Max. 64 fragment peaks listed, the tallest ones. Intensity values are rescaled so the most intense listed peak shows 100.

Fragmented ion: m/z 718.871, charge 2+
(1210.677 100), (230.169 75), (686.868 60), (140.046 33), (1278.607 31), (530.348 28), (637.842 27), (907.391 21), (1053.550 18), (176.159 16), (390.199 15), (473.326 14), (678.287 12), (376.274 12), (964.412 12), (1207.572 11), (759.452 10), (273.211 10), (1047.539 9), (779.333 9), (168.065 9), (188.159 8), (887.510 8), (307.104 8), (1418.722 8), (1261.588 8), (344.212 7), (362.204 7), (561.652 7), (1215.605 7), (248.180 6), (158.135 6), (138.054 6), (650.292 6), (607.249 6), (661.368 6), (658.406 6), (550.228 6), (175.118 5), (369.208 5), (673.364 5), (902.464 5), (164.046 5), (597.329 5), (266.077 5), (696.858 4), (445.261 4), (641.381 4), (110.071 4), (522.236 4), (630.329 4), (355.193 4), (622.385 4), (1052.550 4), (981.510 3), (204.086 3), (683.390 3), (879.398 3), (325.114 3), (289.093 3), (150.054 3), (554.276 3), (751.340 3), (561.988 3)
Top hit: (tmt)-C(cam)C(cam)GATQGPK(tmt) 0.99
Mods: a TMT 6/10/11-plex tag on the N-terminus, carbamidomethylation on C1, carbamidomethylation on C2 and a TMT 6/10/11-plex tag on K9
Calculated monoisotopic mass: 1435.7318 Da
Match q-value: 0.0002
Taxon: Nematostella vectensis
Neutral mass: 1435.727 Da
Order not fixed by the main ion series: none
Fragment ions: intact tag (230.169); internal C(cam)GA (289.093); a1 (362.204); y1 (376.274); b1 (390.199); y2 (473.326); a2 (522.236); y3 (530.348); b2 (550.228); b3 (607.249); y4-NH3 (641.381); a4 (650.292); y4 (658.406); b4 (678.287); a5 (751.340); y5 (759.452); b5 (779.333); a6 (879.398); y7 (887.510); b6 (907.391); b7 (964.412); y8 (1047.539)

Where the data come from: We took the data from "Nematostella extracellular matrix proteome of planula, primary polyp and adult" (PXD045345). The sample comes from Nematostella vectensis. The protein sample was treated with trypsin for digestion. The instrument used was Q Exactive.